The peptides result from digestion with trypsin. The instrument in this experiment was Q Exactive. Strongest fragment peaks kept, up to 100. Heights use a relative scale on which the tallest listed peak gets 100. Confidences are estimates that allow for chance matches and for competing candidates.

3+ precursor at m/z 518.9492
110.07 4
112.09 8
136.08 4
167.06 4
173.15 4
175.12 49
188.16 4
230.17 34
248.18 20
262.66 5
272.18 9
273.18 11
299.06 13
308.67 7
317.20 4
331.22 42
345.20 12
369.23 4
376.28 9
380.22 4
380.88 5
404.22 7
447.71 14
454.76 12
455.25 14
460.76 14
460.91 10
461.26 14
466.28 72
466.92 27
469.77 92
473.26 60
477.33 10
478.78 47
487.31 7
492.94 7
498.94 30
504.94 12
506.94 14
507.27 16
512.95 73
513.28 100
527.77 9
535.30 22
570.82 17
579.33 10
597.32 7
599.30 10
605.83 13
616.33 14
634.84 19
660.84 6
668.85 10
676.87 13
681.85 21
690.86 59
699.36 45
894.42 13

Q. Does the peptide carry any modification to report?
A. Yes. On the peptide: a TMT 6/10/11-plex tag on the N-terminus and a TMT 6/10/11-plex tag on K6.

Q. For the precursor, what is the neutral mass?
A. Neutral mass = 3 × (m/z − 1.00728) = 1553.826 Da.

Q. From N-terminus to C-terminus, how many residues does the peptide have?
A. It contains 8 residues.

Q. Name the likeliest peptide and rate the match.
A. [+229.1629]-DRDYDK[+229.1629]ER (confidence 0.90)

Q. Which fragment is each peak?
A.
112.09  immonium R-NH3
136.08  immonium Y
175.12  y1+
230.17  tag ion
308.67  b3++
317.20  a1+
331.22  y3++
345.20  b1+
380.22  y4-NH3++
404.22  y7+++
447.71  b5++
461.26  y5-H2O++
512.95  prec-H2O+++
513.28  prec-NH3+++
527.77  y6++
597.32  y7-NH3++
599.30  b3-NH3+
605.83  y7++
616.33  b3+
690.86  b7++
894.42  b5+